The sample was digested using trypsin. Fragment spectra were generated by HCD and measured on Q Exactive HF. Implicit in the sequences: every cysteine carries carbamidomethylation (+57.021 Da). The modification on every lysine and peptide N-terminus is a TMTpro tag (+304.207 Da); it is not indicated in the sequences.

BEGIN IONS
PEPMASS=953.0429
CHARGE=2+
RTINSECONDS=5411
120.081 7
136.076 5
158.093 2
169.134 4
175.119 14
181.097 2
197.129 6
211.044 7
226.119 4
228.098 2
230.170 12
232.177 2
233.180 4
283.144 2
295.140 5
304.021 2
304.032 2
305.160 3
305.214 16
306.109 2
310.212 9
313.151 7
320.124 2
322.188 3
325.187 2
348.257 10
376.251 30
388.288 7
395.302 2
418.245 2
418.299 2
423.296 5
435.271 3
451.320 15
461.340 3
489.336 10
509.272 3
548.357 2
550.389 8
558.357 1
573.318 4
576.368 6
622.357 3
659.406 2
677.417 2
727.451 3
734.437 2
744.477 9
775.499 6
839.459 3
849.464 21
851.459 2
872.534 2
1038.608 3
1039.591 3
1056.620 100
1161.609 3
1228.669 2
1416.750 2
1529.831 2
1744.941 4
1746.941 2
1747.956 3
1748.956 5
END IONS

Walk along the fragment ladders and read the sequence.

The precursor ion (m/z 953.0429, charge 2+) has a neutral mass of 1904.071 Da.

y series read C-terminus first; origin at water plus a proton (19.018):
y1 175.119: +156.101 = R
y2 322.188: +147.069 = F
y3 435.271: +113.083 = L/I
y4 548.357: +113.086 = L/I
y6 744.477: +196.120 = a gap, perhaps P + V
y7 872.534: +128.057 = Q
y9 1056.620: +184.086 = a gap, perhaps P + S
y11 1228.669: +172.049 = a gap, perhaps D + G
y13 1416.750: +188.081 = a gap, perhaps G + M, or S + T
y14 1529.831: +113.081 = L/I
MH+ exceeds the last y ion by 375.25, corresponding to A with the terminal +304.21

Starting from a proton (1.007), the b series reads from the N-terminus:
b1 376.251: +375.244 = A with the terminal +304.21
b2 489.336: +113.085 = L/I
b3 576.368: +87.032 = S
b4 677.417: +101.049 = T
b5 734.437: +57.020 = G
b6 849.464: +115.027 = D
b? 1161.609: +312.145 = an unresolved gap

Combined: ALSTGD<184.086>Q<196.120>LLFR. These steps give only the mass of each gap. Each L may be isoleucine.

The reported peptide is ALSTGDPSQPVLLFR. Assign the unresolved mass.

- PS: calculated 184.085, observed 184.086
- PV: calculated 196.121, observed 196.120
Whole peptide: calculated 1904.069 Da, measured 1904.071.

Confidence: 0.99
Labelled peaks:
* 120.08 = imm(F)
* 158.09 = y1-NH3
* 169.13 = int(PV-CO)
* 175.12 = y1
* 197.13 = int(PV)
* 226.12 = int(QP)
* 295.14 = int(PSQ-H2O)
* 305.16 = y2-NH3
* 305.21 = tag ion
* 310.21 = int(PVL)
* 313.15 = int(PSQ)
* 322.19 = y2
* 325.19 = int(QPV)
* 348.26 = a1
* 376.25 = b1
* 418.25 = y3-NH3
* 423.30 = int(PVLL)
* 435.27 = y3
* 461.34 = a2
* 489.34 = b2
* 509.27 = int(PSQPV)
* 548.36 = y4
* 558.36 = b3-H2O
* 576.37 = b3
* 622.36 = int(PSQPVL)
* 659.41 = b4-H2O
* 677.42 = b4
* 727.45 = y6-NH3
* 734.44 = b5
* 744.48 = y6
* 849.46 = b6
* 872.53 = y7
* 1038.61 = y9-H2O
* 1039.59 = y9-NH3
* 1056.62 = y9
* 1161.61 = b9
* 1228.67 = y11
* 1416.75 = y13
* 1529.83 = y14